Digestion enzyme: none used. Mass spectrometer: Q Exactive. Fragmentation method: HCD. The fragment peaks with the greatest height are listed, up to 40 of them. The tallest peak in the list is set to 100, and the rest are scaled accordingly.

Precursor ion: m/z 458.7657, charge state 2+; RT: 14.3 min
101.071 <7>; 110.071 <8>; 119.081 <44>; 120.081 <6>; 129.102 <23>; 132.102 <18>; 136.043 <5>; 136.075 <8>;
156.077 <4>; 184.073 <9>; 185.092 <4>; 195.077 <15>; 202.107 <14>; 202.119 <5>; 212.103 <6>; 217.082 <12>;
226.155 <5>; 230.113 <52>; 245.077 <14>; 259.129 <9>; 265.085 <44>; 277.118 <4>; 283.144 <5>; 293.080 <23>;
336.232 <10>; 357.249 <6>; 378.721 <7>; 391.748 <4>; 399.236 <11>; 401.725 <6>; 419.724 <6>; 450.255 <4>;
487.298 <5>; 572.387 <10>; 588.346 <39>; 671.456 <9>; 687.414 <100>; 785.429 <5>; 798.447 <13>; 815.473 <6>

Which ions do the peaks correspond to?
101.071 -> Imm-Q, 132.102 -> y1, 202.119 -> a2, 212.103 -> b2-H2O, 230.113 -> b2, 399.236 -> y7-H2O^2, 450.255 -> p-NH3^2, 487.298 -> y4, 588.346 -> y5, 687.414 -> y6, 785.429 -> b7, 798.447 -> y7-NH3, 815.473 -> y7

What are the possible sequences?
TQVTRQAL
Chance of being right: 99%

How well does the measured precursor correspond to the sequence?
The theoretical m/z is 458.7642, which gives an error of +3.3 ppm.